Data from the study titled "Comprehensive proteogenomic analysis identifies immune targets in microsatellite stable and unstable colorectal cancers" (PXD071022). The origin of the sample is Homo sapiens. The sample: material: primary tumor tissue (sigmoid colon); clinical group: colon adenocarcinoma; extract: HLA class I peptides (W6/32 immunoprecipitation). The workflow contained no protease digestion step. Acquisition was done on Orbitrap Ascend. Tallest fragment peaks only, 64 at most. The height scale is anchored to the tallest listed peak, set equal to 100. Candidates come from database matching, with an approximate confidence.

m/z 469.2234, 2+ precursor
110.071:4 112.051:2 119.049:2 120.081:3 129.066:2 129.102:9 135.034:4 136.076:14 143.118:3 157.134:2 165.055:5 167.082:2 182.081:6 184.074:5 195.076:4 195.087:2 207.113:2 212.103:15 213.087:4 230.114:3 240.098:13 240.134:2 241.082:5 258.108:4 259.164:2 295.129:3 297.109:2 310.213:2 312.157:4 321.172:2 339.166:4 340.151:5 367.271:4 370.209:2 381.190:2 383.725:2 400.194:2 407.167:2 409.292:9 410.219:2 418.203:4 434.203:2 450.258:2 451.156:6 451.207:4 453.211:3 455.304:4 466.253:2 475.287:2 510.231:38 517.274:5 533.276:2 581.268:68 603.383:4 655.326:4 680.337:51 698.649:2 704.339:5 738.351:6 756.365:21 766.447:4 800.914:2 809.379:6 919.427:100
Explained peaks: y1 = 182.081 | y2 = 297.109 | y3 = 453.211 | y4 = 510.231 | y5 = 581.268 | y6 = 680.337 | y7 = 809.379 | b2 = 258.108 | b6^2 = 321.172 | b7 = 756.365 | b2-H2O = 240.098 | b2-NH3 = 241.082 | b3-H2O = 339.166 | b3-NH3 = 340.151 | b7-H2O = 738.351 | a2 = 230.114 | AG internal = 129.066 | AGRD internal = 400.194 | immonium Y = 136.076
Suggested sequence: QEVAGRDY
ID confidence: 99%
Mods: none
Calculated mass: 936.4301 Da
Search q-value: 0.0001
Protein's organism: Homo sapiens
Precursor neutral mass: 936.432 Da
Order not shown by the fragments: none